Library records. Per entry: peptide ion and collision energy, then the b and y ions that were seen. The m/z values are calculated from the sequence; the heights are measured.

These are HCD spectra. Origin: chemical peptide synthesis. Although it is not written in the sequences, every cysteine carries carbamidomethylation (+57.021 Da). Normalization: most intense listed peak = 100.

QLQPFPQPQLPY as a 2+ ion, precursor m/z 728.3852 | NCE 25
182.081 3 = y1
242.150 3 = b2
279.134 100 = y2
370.208 10 = b3
392.218 9 = y3
467.261 2 = b4
614.330 8 = b5
617.329 14 = y5
711.382 2 = b6
839.441 19 = b7
842.441 8 = y7
936.494 3 = b8
989.509 1 = y8
1064.552 10 = b9
1086.562 8 = y9
1177.636 40 = b10

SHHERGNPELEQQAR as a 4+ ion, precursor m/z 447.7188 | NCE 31
175.119 14 = y1
225.098 27 = b2
246.156 18 = y2
374.215 43 = y3
409.686 69 = b7(2+)
458.213 17 = b8(2+)
502.273 37 = y4
522.734 100 = b9(2+)
579.276 25 = b10(2+)
631.316 19 = y5
643.797 12 = b11(2+)
744.400 8 = y6
818.365 12 = b7

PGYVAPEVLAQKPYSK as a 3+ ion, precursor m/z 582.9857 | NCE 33
147.113 16 = y1
155.081 58 = b2
199.108 11 = y3(2+)
234.145 23 = y2
311.682 2 = y5(2+)
318.145 60 = b3
375.711 3 = y6(2+)
397.208 20 = y3
411.229 17 = y7(2+)
417.213 33 = b4
467.771 24 = y8(2+)
488.250 81 = b5
494.261 96 = y4
517.306 12 = y9(2+)
581.827 5 = y10(2+)
585.303 5 = b6
622.356 35 = y5
630.353 100 = y11(2+)
665.872 50 = y12(2+)
714.346 76 = b7
750.414 26 = y6
796.938 5 = y14(2+)
813.414 47 = b8
821.452 82 = y7
825.448 16 = y15(2+)
926.498 6 = b9
934.536 52 = y8
997.535 2 = b10
1033.604 16 = y9
1162.647 8 = y10
1259.699 30 = y11
1330.737 8 = y12

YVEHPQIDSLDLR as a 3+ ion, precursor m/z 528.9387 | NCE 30
175.119 8 = y1
258.661 1 = y4(2+)
263.139 17 = b2
288.203 100 = y2
302.177 1 = y5(2+)
377.680 10 = b6(2+)
392.182 1 = b3
403.230 20 = y3
434.222 1 = b7(2+)
480.261 1 = y8(2+)
491.735 3 = b8(2+)
516.314 11 = y4
528.788 44 = y9(2+)
535.251 2 = b9(2+)
597.317 16 = y10(2+)
603.346 42 = y5
626.293 2 = b5
661.839 28 = y11(2+)
711.373 50 = y12(2+)
718.373 44 = y6
754.352 19 = b6
831.457 22 = y7
867.436 4 = b7
959.516 5 = y8
982.463 5 = b8
1056.568 62 = y9
1069.495 5 = b9

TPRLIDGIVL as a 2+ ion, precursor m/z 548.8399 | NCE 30
132.102 9 = y1
231.170 28 = y2
377.216 5 = b7(2+)
433.758 6 = b8(2+)
581.377 2 = b5
696.404 8 = b6
753.425 32 = b7
866.509 100 = b8
965.578 17 = b9